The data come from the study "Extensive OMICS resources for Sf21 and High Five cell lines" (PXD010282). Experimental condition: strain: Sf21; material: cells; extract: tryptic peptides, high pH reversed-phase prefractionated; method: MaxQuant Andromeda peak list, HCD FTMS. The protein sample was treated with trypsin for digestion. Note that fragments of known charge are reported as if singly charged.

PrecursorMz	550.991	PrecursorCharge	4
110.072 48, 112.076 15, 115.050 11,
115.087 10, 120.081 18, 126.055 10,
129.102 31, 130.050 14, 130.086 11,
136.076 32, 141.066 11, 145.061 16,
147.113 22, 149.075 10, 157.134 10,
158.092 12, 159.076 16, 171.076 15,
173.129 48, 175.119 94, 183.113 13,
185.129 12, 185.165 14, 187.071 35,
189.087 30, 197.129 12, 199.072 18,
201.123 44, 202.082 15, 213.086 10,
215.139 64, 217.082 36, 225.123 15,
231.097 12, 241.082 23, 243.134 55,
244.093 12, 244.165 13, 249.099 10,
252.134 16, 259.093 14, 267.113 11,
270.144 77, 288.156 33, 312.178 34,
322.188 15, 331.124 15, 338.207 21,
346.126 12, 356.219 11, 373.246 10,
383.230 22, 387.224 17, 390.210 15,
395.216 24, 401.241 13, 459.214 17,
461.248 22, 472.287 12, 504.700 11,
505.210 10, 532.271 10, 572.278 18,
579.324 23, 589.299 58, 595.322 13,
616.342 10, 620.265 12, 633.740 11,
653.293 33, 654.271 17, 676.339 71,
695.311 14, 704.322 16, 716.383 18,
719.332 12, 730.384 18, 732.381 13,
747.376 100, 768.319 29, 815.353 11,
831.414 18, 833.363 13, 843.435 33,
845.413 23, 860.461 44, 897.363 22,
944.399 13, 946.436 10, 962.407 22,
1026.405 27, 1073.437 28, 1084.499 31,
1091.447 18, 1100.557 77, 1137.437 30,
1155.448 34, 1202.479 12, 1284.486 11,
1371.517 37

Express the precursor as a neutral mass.
Taking the proton mass 1.00728 off the m/z and then multiplying by 4 gives 2199.935 Da.

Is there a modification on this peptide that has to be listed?
Yes, record oxidation on M18.

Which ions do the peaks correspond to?
175.12 y1; 312.18 y2; 459.21 y3; 653.29 y5; 768.32 y6; 897.36 y7; 1026.41 y8; 1155.45 y9; 1284.49 y10; 1371.52 y11; 201.12 b2; 288.16 b3; 401.24 b4; 158.09 y1-17; 395.22 y3-64; 532.27 y4-64; 589.30 y5-64; 704.32 y6-64; 833.36 y7-64; 962.41 y8-64; 504.70 y8-18(2+); 1091.45 y9-64; 1137.44 y9-18; 633.74 y10-18(2+); 183.11 b2-18; 270.14 b3-18; 383.23 b4-18; 173.13 a2; 373.25 a4; 202.08 internal-SGG; 244.09 internal-GGE; 331.12 internal-SGGE; 346.13 internal-ESE; 387.22 internal-SSLV; 110.07 imm(H)

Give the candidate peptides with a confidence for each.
{"ISSLVSGGESEEEEDGHM[Oxidation]HR": 0.99}